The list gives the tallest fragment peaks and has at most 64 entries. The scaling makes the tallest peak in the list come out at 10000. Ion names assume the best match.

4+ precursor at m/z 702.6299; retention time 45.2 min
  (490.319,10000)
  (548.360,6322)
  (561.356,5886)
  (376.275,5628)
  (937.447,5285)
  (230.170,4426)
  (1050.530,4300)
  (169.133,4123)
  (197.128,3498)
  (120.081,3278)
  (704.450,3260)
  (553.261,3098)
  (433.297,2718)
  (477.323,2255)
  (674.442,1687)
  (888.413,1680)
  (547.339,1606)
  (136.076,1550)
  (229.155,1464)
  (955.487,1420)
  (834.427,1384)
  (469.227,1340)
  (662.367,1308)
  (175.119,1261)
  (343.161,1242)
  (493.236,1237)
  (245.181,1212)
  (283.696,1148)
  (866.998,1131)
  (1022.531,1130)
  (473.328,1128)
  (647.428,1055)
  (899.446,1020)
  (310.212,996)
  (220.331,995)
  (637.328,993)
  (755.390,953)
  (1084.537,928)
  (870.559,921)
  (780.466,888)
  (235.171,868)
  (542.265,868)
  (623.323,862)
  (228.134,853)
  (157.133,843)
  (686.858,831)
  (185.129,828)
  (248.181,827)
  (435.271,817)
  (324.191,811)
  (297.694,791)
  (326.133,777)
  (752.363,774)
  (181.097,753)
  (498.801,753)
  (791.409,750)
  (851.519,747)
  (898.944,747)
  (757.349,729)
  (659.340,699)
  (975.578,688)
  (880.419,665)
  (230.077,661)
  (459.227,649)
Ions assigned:
376.28 y1 +K(+229.16)
433.30 y2 +G
490.32 y3 +G
561.36 y4 +A
674.44 y5 +I
870.56 y7 +PV
623.32 b3 +(+229.16)-YTE
752.36 b4 +E
880.42 b5 +Q
937.45 b6 +G
1050.53 b7 +I
1022.53 a7
230.08 internal GGD
310.21 internal PVI
459.23 internal PTIM(+15.99)
659.34 internal PTIM(+15.99)TV
136.08 Y immonium
230.17 intact tag
What it could be:
1. (+229.16)-YTEEQGIPTIM(+15.99)TVGGDPVIAGGK(+229.16), 99%
Modified residues: a TMT 6/10/11-plex tag on the N-terminus, oxidation on M11 and a TMT 6/10/11-plex tag on K23
Formula: C118[13C]8H205N27[15N]2O40S
Monoisotopic mass: 2806.4828 Da
Precursor mass error: +2.7 ppm
Share of listed intensity explained: 43%
Cleavages seen: 11 of 22
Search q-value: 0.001
Observed mass: 2806.490 Da

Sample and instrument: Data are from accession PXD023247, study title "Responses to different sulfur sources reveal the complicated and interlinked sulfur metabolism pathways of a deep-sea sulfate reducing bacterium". The sample was sourced from Oceanidesulfovibrio marinus. Conditions of this sample: run type: fraction series; strain: CS1; material: cells. Cleavage enzyme: trypsin. Instrument: Q Exactive Plus, HCD.